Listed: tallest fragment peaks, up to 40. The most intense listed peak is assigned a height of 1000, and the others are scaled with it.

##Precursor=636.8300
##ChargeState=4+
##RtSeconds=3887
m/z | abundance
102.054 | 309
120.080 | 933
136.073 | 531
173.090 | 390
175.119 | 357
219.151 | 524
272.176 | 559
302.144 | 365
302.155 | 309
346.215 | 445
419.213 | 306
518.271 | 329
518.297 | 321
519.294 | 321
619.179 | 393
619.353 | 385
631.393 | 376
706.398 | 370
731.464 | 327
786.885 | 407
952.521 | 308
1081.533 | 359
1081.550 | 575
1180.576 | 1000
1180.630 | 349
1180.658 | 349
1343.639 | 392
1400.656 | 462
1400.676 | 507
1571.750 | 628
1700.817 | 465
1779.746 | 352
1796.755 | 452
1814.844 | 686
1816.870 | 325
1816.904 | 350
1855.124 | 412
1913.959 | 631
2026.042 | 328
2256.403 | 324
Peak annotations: 175.12 (y1+ +R); 272.18 (y2+ +P); 706.40 (y6+); 952.52 (y8+ +M(ox)V); 1081.55 (y9+ +E); 1180.63 (y10+ +V); 1400.68 (y12+ +GY); 1571.75 (y14+ +GN); 1700.82 (y15+ +E); 1814.84 (y16+ +N); 173.09 (b2+ +AT); 518.30 (b5+ +FVV); 631.39 (b6+ +L); 302.16 (b3-H2O+); 346.22 (internal FVV); 102.05 (imm. E); 120.08 (imm. F); 136.07 (imm. Y)
Match: ATFVVLVNEGNGYVEM(ox)VSPHLPR (prob. 99%)
Molecular formula: C114H178N30O34S
Calculated mass: 2543.2842 Da
Error: +2.6 ppm
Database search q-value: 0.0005
Measured neutral mass: 2543.291 Da
Residues the ladder does not order: A1-T2, F3-V5, G10-N11, G12-Y13, M16-V17, S18-L21

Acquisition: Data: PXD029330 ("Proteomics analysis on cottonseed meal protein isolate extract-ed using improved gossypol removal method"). The origin of the sample is Gossypium hirsutum. Sample details: material: cottonseed meal protein isolate; treatment: gossypol removal (phosphoric acid in ethanol). Proteolysis: trypsin. For these measurements the instrument was TripleTOF 6600.